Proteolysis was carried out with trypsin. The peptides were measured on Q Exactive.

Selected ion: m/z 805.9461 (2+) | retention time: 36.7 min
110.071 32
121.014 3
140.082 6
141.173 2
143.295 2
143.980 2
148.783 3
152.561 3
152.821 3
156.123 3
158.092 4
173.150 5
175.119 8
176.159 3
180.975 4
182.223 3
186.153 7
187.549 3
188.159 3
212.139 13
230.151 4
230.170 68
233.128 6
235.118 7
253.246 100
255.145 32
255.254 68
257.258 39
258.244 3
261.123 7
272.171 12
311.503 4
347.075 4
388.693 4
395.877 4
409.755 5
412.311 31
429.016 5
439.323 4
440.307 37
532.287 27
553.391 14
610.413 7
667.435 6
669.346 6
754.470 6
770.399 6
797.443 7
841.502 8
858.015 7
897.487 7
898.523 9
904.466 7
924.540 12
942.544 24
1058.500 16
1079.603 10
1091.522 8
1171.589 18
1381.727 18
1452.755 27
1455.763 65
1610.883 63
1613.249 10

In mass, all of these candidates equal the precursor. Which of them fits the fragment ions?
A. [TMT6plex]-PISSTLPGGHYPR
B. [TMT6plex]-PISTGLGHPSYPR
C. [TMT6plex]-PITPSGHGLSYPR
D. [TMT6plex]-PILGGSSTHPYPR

Option D. Looking at matched b and y ions, we get 4 for A, 4 for B, 4 for C and 15 for D.

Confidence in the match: very strong, 99%
Fragment assignments: [(110.071, "imm. H"), (158.092, "y1-NH3"), (175.119, "y1"), (230.170, "whole tag"), (255.145, "y2-NH3"), (272.171, "y2"), (412.311, "a2"), (440.307, "b2"), (532.287, "y4"), (553.391, "b3"), (610.413, "b4"), (667.435, "b5"), (669.346, "y5"), (754.470, "b6"), (770.399, "y6"), (841.502, "b7"), (924.540, "b8-H2O"), (942.544, "b8"), (1058.500, "y10"), (1079.603, "b9"), (1171.589, "y11"), (1610.883, "parent")]